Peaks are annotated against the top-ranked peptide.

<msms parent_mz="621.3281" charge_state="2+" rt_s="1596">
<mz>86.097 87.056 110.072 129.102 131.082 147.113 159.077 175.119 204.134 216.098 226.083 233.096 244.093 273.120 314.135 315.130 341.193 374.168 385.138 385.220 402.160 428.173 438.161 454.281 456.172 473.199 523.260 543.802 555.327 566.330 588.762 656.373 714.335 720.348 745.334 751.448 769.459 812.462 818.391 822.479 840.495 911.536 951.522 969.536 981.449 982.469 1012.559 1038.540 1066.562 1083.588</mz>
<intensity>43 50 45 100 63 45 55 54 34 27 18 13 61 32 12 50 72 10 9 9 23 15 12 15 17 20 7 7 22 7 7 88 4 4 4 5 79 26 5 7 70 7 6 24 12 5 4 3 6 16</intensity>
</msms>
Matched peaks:
y1 +K: 147.113
y2 +G: 204.134
y3 +H: 341.193
y4 +L: 454.281
y5 +T: 555.327
y6 +T: 656.373
y7 +I: 769.459
y8 +A: 840.495
y9 +E: 969.536
y10 +N: 1083.588
b2 +SA: 159.077
b3 +N: 273.120
b4 +E: 402.160
b5 +A: 473.199
y1-18: 129.102
y7-18: 751.448
y8-18: 822.479
y9-18: 951.522
y10-17: 1066.562
b4-17: 385.138
b5-17: 456.172
a2: 131.082
a4: 374.168
int NE-28: 216.098
int NE-18: 226.083
int NE: 244.093
int ANE: 315.130
imm(L/I): 86.097
imm(N): 87.056
imm(H): 110.072
Matches:
  SANEAITTLHGK, very high
Formula: C52H88N16O19; Calculated mass: 1240.6412 Da; Mass error: +0.4 ppm; Matched intensity: 84%; Backbone bonds with an ion: 10 of 11; Protein match: RNA-binding protein 45 (Rbm45, Q8BHN5); Position in protein: 439-450; Taxon: Mus musculus; Measured neutral mass: 1240.642 Da; Order not shown by the fragments: S1-A2

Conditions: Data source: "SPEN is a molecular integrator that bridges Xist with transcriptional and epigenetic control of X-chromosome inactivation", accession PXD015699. This one is from Mus musculus. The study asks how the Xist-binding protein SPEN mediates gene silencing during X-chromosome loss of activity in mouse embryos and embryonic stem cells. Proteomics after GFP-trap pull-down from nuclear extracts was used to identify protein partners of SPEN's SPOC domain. Experimental condition: material: nuclear extract; extract: GFP-trap immunoprecipitate. Digestion enzyme: trypsin. The peptide ions were fragmented by HCD; the mass spectrometer was Q Exactive HF-X.